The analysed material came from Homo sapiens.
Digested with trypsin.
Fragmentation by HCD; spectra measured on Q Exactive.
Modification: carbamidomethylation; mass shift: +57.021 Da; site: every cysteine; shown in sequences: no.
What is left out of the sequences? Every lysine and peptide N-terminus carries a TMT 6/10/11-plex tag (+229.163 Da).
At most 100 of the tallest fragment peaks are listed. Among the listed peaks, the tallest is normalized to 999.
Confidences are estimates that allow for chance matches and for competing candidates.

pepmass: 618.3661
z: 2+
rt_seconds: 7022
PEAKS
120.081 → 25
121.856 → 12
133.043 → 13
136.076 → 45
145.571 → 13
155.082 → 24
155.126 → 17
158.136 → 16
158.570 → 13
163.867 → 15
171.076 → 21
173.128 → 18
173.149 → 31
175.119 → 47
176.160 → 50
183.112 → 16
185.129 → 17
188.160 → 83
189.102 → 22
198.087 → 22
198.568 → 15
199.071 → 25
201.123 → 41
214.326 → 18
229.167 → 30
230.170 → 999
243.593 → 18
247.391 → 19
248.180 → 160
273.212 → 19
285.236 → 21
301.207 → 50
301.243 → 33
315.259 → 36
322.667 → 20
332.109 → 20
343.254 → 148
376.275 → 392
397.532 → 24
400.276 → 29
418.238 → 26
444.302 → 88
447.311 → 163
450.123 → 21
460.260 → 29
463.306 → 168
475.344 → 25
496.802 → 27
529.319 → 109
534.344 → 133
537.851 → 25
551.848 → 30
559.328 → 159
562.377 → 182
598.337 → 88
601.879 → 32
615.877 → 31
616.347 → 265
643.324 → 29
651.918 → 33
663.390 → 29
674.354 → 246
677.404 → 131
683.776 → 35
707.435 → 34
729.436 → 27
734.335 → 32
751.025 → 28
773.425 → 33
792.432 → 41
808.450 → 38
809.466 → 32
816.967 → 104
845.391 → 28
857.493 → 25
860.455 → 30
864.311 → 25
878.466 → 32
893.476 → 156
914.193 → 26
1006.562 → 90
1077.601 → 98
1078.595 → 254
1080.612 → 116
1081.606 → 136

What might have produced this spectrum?
LTDDVSK
Confidence in the match: 99%

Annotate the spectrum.
cleaved tag 230.170
y1 376.275
b4 674.354
y3 562.377
y2 463.306
b3 559.328
y6 893.476
b1 343.254
y4 677.404
b2 444.302
y5 792.432
a1 315.259
b5 773.425
b6 860.455
TDD internal 332.109

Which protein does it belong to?
ATP-dependent translocase ABCB1 (ABCB1, P08183), residues 175 to 181.

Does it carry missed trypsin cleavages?
Missed cleavages: none.